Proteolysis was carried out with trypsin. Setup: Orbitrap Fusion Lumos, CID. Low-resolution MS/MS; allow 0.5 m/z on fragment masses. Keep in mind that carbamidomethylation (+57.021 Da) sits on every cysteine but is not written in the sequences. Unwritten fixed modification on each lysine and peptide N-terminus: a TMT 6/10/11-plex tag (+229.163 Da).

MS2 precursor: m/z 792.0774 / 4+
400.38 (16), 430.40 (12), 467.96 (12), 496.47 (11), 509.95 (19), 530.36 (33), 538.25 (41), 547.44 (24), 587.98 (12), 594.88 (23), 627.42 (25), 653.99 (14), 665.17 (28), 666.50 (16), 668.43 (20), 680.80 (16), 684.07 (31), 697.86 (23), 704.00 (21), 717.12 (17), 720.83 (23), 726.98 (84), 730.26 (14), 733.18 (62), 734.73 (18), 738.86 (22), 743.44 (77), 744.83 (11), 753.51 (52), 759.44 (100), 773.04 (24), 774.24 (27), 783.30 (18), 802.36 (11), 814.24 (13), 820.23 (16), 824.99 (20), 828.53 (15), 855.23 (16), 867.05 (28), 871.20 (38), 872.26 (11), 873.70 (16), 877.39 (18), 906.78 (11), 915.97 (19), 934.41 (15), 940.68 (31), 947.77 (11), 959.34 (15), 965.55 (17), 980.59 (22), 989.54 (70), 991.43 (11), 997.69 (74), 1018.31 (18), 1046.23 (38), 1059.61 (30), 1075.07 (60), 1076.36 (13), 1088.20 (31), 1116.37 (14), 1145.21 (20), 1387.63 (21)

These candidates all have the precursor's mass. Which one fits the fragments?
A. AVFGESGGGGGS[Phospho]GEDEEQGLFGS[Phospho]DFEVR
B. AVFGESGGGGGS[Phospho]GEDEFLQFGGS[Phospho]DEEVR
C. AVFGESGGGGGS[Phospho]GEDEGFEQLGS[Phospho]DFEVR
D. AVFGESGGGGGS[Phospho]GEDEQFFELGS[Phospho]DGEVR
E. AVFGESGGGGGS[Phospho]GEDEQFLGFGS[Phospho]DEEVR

E
The counts of b and y ions that match are 13 for A, 16 for B, 14 for C, 14 for D and 20 for E.

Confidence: 0.98
What each peak is:
989.54: b18^2+
733.18: b5
1075.07: y9
538.25: y9^2+
871.20: y7
1046.23: b19^2+
940.68: b18-98^2+
1088.20: y19^2+
1059.61: y18^2+
867.05: b17-98^2+
594.88: y10^2+
720.83: b14-18^2+
1145.21: y21^2+
668.43: y11^2+
915.97: b17^2+
1018.31: y8
877.39: b7
680.80: b14-98^2+
820.23: b6
934.41: b8
1116.37: y20^2+
814.24: y6
991.43: b9
872.26: y7 13C
802.36: b6-18
906.78: b17-18^2+
947.77: y16^2+